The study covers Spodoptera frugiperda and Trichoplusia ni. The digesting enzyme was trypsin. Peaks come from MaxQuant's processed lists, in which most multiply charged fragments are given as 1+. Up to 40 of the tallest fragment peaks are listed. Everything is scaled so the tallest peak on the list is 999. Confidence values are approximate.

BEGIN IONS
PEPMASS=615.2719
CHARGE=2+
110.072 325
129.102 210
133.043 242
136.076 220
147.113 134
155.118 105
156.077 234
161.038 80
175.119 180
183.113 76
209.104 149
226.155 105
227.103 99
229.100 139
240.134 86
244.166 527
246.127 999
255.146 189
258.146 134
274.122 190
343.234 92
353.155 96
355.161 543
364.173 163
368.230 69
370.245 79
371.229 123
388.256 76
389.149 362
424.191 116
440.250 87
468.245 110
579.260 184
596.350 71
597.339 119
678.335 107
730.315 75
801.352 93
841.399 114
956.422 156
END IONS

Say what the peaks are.
H immonium (110.072), a1 (133.043), Y immonium (136.076), y1 (156.077), y2-H2O (209.104), a2 (246.127), b2 (274.122), SQH internal (353.155), y3 (364.173), b3 (389.149), SQHA internal (424.191), y5 (579.260), y6 (678.335), y7 (841.399), y8 (956.422)

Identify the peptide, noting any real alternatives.
C(cam)LDYVSQHAH
Confidence: high, 99%
Not ruled out: none in contention

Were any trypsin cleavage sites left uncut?
Zero.

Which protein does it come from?
SFRICE_002207 (LOC118272693, A0A2H1W863, Spodoptera frugiperda), residues 64 to 73 (not unique: other genes encoding it, 1).